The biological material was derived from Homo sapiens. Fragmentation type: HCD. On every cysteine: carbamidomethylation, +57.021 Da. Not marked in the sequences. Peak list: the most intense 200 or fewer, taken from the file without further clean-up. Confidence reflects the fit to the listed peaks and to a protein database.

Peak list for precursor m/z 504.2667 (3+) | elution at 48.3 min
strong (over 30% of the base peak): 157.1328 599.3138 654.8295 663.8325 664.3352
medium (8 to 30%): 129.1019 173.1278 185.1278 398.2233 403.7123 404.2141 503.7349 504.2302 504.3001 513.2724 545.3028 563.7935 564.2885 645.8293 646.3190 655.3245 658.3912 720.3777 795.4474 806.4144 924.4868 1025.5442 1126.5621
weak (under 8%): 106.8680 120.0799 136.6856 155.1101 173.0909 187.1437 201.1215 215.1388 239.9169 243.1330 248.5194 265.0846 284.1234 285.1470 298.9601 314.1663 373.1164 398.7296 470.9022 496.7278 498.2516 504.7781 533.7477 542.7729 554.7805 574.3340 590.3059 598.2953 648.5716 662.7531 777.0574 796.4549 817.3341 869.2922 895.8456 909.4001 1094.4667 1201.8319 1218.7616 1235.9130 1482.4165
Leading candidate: ALEATTEHIRQEL 99%
Modifications: none | Molecular formula: C64H107N19O23 | Calculated mass: 1509.7787 Da | Explained intensity: 58% | Protein: Talin-1 (TLN1, Q9Y490) | Neutral mass: 1509.778 Da | Order taken from the database: R10-L13
Fragment assignments: 545.3028 y4, 658.3912 y5 +I, 795.4474 y6 +H, 398.2233 y6++, 924.4868 y7 +E, 1025.5442 y8 +T, 513.2724 y8++, 563.7935 y9++ +T, 599.3138 y10++ +A, 663.8325 y11++ +E, 720.3777 y12++ +L, 185.1278 b2 +AL, 314.1663 b3 +E, 243.1330 y2-H2O, 554.7805 y9-H2O++, 590.3059 y10-H2O++, 654.8295 y11-H2O++, 157.1328 a2, 173.0909 internal-AT, 664.3352 y11++ isotope, 796.4549 y6 isotope